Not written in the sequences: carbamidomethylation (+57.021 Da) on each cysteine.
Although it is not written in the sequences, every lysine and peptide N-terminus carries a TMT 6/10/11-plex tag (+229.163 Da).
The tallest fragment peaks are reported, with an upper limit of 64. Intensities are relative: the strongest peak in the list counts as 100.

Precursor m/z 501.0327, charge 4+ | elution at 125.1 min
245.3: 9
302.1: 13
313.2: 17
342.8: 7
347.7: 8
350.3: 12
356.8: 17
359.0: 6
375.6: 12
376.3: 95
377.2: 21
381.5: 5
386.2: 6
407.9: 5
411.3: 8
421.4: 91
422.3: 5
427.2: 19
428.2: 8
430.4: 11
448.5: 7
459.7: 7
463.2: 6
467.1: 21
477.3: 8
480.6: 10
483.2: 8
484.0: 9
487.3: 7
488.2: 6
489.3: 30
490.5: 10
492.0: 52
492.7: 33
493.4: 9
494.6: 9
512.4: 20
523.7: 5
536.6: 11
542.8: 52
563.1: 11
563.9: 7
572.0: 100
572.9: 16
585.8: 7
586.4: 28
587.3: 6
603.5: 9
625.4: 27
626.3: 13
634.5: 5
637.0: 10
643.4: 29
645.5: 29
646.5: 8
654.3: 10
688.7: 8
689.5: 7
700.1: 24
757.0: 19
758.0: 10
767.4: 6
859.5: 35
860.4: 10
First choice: APNISM(ox)PDVDLNLK
Conf.: 0.99
Mods: oxidation on M6 | Chemical formula: C82[13C]8H151N19[15N]2O27S | Theoretical neutral mass: 2000.1018 Da | Precursor error: -0.1 ppm | Matched intensity: 44% | Bonds covered: 9 of 13 | Precursor neutral mass: 2000.102 Da | Order taken from the database: A1-N3, P7-D8, V9-D10
Peak identities:
- 245.3: y(2) 2+
- 359.0: y(4) 2+
- 376.3: y(1)
- 377.2: y(1) isotope
- 489.3: y(2)
- 490.5: y(2) isotope
- 512.4: b(3)
- 536.6: b(8) 2+
- 572.0: y(8) 2+
- 603.5: y(3)
- 625.4: b(4)
- 626.3: b(4) isotope
- 643.4: b(10) 2+
- 645.5: y(9) 2+
- 700.1: b(11) 2+
- 757.0: b(12) 2+
- 859.5: b(6)
- 860.4: b(6) isotope

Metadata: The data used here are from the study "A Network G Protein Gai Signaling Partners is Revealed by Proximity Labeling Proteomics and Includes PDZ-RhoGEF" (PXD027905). Sample from Homo sapiens. The peptides result from digestion with trypsin. The measurements used Orbitrap Fusion as the mass spectrometer and CID for fragmentation. Fragment masses are of low resolution, good to about 0.5 m/z.